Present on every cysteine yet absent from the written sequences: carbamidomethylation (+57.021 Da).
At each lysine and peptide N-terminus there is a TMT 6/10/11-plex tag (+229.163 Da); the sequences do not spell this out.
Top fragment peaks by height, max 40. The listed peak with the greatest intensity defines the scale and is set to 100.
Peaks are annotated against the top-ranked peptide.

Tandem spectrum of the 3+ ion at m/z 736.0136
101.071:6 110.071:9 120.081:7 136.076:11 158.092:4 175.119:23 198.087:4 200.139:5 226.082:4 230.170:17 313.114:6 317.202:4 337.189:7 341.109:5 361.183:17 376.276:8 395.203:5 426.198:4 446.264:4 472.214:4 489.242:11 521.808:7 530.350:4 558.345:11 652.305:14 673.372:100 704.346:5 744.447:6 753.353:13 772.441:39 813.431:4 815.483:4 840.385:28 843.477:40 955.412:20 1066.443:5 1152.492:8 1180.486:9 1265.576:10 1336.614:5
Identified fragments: 175.119 = y1, 361.183 = y3, 489.242 = y4, 652.305 = y5, 753.353 = y6, 840.385 = y7, 955.412 = y8, 317.202 = b1, 558.345 = b3, 673.372 = b4, 772.441 = b5, 843.477 = b6, 158.092 = y1-NH3, 472.214 = y4-NH3, 1066.443 = y9-NH3, 1152.492 = y10-H3PO4, 1265.576 = y11-H3PO4, 1336.614 = y12-H3PO4, 530.350 = a3, 744.447 = a5, 815.483 = a6, 101.071 = Q immonium, 136.076 = Y immonium, 230.170 = cleaved tag
Peptide: SQIDVALS[+79.9663]QDSTYQGER (very high, 99%)
Modifications: phosphorylation on S8
Molecular formula: C86[13C]4H146N24[15N]O37P
Explained intensity: 81%
Bonds covered: 12 of 16
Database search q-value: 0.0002
Taxon: Rattus norvegicus
Observed mass: 2205.019 Da
Residues the ladder does not order: Q2-I3, L7-Q9, G15-E16

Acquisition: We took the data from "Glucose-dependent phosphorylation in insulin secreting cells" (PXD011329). organism=Rattus norvegicus. Sample conditions: strain: INS-1E; material: cell lysate; medium: Krebs-Ringer bicarbonate HEPES buffer; extract: TiO2 phosphopeptide-enriched; multiplexed conditions: high glucose 16.7 mM and low glucose 2.5 mM at 5, 30 and 60 min. enzyme=trypsin. The experiment used LTQ Orbitrap Elite as its mass spectrometer.